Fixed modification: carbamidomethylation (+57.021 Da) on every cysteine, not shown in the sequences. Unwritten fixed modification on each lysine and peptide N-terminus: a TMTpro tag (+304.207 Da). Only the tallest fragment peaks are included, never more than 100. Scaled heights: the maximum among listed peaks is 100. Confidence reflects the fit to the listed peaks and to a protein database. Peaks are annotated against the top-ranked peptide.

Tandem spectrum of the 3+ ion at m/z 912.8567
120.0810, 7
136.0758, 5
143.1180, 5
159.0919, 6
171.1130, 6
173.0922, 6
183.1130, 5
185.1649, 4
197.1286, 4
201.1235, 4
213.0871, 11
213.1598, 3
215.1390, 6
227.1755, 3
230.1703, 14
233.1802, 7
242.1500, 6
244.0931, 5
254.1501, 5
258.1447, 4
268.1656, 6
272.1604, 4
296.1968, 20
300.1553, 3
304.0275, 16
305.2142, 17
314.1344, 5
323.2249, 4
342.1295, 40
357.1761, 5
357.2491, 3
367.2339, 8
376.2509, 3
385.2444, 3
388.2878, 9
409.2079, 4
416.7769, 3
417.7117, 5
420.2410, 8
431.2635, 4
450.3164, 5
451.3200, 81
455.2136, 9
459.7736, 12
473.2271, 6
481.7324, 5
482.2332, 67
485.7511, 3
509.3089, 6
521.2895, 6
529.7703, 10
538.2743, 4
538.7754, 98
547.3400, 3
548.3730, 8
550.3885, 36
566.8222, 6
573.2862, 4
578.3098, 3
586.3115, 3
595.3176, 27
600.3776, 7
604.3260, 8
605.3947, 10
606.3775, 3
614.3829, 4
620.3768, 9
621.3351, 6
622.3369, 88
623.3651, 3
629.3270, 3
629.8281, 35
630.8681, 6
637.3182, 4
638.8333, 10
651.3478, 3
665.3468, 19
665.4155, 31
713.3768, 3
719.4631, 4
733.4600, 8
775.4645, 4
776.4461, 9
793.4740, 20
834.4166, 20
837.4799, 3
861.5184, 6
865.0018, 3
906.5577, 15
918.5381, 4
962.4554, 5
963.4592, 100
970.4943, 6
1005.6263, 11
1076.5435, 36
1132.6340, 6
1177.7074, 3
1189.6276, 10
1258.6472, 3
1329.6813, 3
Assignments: y1 (451.32) | y2 (550.39) | y3 (665.42) | y4 (793.47) | y5 (906.56) | y6 (1005.63) | y8 (1177.71) | b1 (420.24) | b2 (521.29) | b3 (622.34) | b5 (834.42) | b6 (963.46) | b7 (1076.54) | b8 (1189.63) | y4-18 (775.46) | y4-17 (776.45) | b3-18 (604.33) | b9-18 (1258.65) | b10-18 (1329.68) | AV-28 internal (143.12) | AV internal (171.11) | TA internal (173.09) | LS-18 internal (183.11) | VL-28 internal (185.16) | LT-18 internal (197.13) | LS internal (201.12) | PD internal (213.09) | VL internal (213.16) | LT internal (215.14) | LL internal (227.18) | LQ internal (242.15) | QD internal (244.09) | LSA-18 internal (254.15) | SAV internal (258.14) | LSA internal (272.16) | TTP internal (300.16) | TPD internal (314.13) | PDE internal (342.13) | LQD internal (357.18) | LLSA internal (385.24) | PDEL internal (455.21) | intact tag (305.21)
Suggested sequence: DTTPDELLSAVLTAVLQDVK - 99%
PTMs: only the fixed ones
Monoisotopic mass: 2735.5454 Da
Error: +1.1 ppm
Share of listed intensity explained: 54%
Bonds covered: 14 of 19
Observed mass: 2735.548 Da
Order not shown by the fragments: P4-D5, S9-L12, T13-A14

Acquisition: The specimen is from Rattus norvegicus. Sample conditions: strain: Wistar (RjHan:WI), male; material: liver; fraction: 1. Cleaved with trypsin. Spectra from Q Exactive HF, fragmentation method HCD.